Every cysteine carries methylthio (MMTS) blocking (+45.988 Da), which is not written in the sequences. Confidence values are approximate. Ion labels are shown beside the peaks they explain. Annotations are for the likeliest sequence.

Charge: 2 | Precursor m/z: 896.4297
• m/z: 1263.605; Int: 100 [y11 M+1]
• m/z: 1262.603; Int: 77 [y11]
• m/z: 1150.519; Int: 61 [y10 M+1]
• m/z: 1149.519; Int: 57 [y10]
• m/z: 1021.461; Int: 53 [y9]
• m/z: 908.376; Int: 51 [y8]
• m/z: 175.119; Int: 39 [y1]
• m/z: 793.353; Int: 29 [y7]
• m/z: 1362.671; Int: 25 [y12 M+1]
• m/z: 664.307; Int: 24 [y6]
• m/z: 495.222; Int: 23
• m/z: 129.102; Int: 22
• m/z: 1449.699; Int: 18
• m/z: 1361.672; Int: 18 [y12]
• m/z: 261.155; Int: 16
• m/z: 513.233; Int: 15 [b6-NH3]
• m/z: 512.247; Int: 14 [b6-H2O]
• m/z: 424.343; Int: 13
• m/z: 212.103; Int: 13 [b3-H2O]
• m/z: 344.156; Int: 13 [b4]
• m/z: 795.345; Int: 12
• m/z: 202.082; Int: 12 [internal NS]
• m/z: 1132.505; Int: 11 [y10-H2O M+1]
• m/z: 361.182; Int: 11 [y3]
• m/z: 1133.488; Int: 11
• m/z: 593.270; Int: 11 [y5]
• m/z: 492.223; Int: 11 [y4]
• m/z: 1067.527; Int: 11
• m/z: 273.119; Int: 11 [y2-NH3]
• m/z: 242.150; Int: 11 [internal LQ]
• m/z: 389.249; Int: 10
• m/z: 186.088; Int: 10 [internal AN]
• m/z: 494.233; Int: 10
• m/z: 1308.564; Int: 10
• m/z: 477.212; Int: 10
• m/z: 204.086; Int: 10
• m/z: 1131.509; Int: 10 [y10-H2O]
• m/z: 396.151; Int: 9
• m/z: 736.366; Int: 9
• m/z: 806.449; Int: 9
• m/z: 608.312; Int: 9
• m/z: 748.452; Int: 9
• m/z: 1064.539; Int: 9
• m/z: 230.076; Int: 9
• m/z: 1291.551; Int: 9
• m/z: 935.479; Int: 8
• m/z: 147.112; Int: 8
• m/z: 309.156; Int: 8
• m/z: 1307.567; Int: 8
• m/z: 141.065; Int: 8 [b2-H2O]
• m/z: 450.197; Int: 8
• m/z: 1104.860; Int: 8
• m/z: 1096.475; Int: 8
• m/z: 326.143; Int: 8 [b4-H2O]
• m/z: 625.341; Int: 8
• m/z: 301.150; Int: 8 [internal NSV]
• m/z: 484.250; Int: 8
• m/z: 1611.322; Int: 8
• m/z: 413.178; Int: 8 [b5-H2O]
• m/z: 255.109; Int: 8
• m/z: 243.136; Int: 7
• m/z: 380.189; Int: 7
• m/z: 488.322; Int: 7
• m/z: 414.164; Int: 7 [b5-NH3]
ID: GTANSVLQIDEATMADR
How sure: 0.99
Alternatives: -
Modifications: none; Calculated monoisotopic mass: 1790.8469 Da; Error: -1.1 ppm; Matched intensity: 67%; Backbone bonds with an ion: 12 of 16; From protein: Lachesin (LOC103518077, A0A3Q0JGF6); Location: 182-198; Measured neutral mass: 1790.845 Da

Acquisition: In terms of species, the sample is from Diaphorina citri. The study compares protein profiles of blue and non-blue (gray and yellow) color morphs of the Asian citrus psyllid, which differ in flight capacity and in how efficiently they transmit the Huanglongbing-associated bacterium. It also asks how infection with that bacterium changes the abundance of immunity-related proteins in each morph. The proteins had been digested by trypsin. Tandem mass spectra were obtained on Q Exactive.